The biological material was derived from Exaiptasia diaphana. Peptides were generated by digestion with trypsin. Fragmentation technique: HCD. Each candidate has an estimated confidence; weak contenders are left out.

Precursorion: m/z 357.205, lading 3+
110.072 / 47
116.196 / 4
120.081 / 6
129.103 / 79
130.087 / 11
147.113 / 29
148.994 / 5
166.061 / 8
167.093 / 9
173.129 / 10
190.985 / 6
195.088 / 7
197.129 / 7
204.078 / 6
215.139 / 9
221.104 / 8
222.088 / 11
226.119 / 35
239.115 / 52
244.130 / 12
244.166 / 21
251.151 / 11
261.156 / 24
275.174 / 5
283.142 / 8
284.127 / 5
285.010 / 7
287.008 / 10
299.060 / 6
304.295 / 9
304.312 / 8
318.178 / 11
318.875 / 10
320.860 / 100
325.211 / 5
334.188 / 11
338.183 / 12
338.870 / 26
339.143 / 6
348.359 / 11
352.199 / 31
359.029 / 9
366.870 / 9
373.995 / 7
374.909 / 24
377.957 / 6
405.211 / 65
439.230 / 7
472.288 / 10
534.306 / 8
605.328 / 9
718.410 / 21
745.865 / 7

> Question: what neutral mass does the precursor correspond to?
That works out to 1068.593 Da: (m/z − 1.00728) × 3.

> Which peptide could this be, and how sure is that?
LTHLSLSGNK (firm)

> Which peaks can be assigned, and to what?
y1-H2O 129.103, y4 405.211, H immonium 110.072, b3 352.199, y1 147.113, y2 261.156, y7 718.410, int(HLS) 338.183, y2-NH3 244.130, y3 318.178, b3-H2O 334.188, y1-NH3 130.087, y6 605.328, b2 215.139, b5-H2O 534.306, b2-H2O 197.129, int(THLS) 439.230

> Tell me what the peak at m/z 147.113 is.
At m/z 147.113: y1, corresponding to the last residue (K), charge 1+.

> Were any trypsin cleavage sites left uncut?
Missed cleavages: none.

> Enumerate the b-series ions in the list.
b2 and b3.